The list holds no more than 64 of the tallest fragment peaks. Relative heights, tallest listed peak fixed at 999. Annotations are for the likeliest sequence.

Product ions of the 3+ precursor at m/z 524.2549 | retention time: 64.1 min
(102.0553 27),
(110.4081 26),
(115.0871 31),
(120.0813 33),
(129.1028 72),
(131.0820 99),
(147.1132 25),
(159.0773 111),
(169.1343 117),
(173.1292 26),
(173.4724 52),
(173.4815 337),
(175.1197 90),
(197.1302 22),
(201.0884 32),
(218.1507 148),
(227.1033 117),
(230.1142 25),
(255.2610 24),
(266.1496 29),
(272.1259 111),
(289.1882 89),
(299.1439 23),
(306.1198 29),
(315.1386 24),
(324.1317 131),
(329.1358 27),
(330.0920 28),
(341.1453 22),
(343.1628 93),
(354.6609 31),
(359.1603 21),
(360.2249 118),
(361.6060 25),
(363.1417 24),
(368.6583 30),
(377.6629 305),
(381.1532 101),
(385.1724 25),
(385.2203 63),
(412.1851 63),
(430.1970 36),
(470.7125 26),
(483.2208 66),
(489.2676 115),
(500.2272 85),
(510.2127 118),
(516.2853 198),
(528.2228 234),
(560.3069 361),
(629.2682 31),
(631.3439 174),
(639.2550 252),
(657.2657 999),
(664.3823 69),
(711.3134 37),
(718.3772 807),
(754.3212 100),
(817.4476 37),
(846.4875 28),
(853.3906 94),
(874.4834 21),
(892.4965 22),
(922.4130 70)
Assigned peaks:
147.1132  y(1) +K
218.1507  y(2) +A
289.1882  y(3) +A
360.2249  y(4) +A
489.2676  y(5) +E
560.3069  y(6) +A
631.3439  y(7) +A
718.3772  y(8) +S
817.4476  y(9) +V
324.1317  b(2) +[Carbamidomethyl]-EH
381.1532  b(3) +G
528.2228  b(4) +F
657.2657  b(5) +E
329.1358  b(5)++
754.3212  b(6) +P
377.6629  b(6)++
853.3906  b(7) +V
470.7125  b(8)++ +S
129.1028  y(1)-H2O
306.1198  b(2)-H2O
363.1417  b(3)-H2O
510.2127  b(4)-H2O
639.2550  b(5)-H2O
368.6583  b(6)-H2O++
922.4130  b(8)-H2O
159.0773  a(1)
500.2272  a(4)
629.2682  a(5)
169.1343  internal-PV-CO
197.1302  internal-PV
201.0884  internal-AE
227.1033  internal-EP
230.1142  internal-SAA
272.1259  internal-AAE
343.1628  internal-AAEA
359.1603  internal-SAAE
102.0553  Imm-E
120.0813  Imm-F
Possible peptides:
  [Carbamidomethyl]-EHGFEPVSAAEAAAK (50%)
  EH[Carbamidomethyl]GFEPVSAAEAAAK (20%)
  something else (30%)
Neutral mass: 1569.743 Da

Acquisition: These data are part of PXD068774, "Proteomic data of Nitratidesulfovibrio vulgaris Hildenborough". Origin (species): Nitratidesulfovibrio vulgaris str. Hildenborough. The study examines how the sulfonamide antibiotic sulfamethoxazole (SMX) affects the physiology and proteome of the sulfate-reducing bacterium Nitratidesulfovibrio vulgaris Hildenborough, which transforms SMX anaerobically. Triplicate cultures grown on hydrogen plus acetate with sulfate, with or without 100 µM SMX, and SMX cultures grown with lactate and sulfate were harvested in stationary phase for label-free shotgun proteomics. Experimental condition: strain: Hildenborough DSM 644; material: whole cell pellet; treatment: no sulfamethoxazole; dose: 0 µM; medium: hydrogen, acetate, sulfate; time: day 31, late stationary phase; extract: tryptic digest of crude extract. Enzyme: trypsin. Spectra were acquired by HCD fragmentation; the instrument was Orbitrap Fusion.